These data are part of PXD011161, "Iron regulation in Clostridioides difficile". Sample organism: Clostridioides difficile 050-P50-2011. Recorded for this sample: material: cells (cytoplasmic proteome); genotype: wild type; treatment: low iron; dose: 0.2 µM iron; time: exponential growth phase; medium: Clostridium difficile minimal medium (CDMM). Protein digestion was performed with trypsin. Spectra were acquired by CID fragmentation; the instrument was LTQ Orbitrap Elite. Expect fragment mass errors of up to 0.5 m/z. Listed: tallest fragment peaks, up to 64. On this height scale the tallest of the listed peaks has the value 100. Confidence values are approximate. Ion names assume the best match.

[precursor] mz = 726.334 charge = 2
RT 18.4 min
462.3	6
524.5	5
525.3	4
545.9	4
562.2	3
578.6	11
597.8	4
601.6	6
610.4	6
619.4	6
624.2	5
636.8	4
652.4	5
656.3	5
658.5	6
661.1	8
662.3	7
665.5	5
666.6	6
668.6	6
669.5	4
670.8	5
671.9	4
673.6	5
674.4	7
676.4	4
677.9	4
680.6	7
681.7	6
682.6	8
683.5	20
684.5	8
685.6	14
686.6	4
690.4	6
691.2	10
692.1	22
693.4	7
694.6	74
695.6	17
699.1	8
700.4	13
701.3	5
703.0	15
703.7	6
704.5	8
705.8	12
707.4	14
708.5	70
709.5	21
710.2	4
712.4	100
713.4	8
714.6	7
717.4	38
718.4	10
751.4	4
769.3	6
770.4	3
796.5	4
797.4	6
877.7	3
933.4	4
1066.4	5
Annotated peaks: 683.5 [y7], 796.5 [y8 +L], 933.4 [y9 +H], 661.1 [y13++], 656.3 [b6], 769.3 [b7 +L], 751.4 [b7-H2O], 717.4 [prec-H2O++], 684.5 [y7 M+1], 770.4 [b7 M+1]
Candidate: MTATNHLGTSGM[+15.9949]SK
Probability correct: 90%
Alternatives: none close
PTMs: oxidation on M12; Molecular formula: C57H98N18O22S2; Monoisotopic mass: 1450.6544 Da; Matched intensity: 14%; Bond coverage: 4 of 13; Precursor neutral mass: 1450.653 Da